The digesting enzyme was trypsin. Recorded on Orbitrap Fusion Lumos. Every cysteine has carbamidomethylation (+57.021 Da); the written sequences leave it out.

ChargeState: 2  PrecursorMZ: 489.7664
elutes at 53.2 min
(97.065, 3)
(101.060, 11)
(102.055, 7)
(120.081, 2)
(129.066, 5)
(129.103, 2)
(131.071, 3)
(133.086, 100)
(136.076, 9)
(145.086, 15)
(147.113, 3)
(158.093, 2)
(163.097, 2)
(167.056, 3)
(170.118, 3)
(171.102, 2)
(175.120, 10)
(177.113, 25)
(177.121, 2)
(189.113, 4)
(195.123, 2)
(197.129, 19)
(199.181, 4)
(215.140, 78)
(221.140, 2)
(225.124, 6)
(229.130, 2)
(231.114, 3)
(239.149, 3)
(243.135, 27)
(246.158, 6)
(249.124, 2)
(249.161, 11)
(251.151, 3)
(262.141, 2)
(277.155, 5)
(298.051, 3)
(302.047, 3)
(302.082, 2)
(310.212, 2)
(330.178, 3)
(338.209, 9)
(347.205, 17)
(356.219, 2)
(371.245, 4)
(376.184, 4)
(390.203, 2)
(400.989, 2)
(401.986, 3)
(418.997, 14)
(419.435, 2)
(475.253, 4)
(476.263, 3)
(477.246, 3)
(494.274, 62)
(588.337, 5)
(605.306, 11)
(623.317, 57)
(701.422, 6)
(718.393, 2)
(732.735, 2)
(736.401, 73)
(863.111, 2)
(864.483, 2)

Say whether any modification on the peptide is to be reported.
No.

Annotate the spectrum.
175.12 is y1 +R | 246.16 is y2 +A | 347.21 is y3 +T | 494.27 is y4 +F | 623.32 is y5 +E | 736.40 is y6 +L | 243.14 is b2 +EI | 356.22 is b3 +L | 158.09 is y1-NH3 | 229.13 is y2-NH3 | 330.18 is y3-NH3 | 476.26 is y4-H2O | 477.25 is y4-NH3 | 605.31 is y5-H2O | 718.39 is y6-H2O | 225.12 is b2-H2O | 338.21 is b3-H2O | 102.06 is a1 | 215.14 is a2 | 231.11 is FT-H2O internal | 249.12 is FT internal | 390.20 is LEF internal | 120.08 is immonium F

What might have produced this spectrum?
1) EILEFTAR (near certain)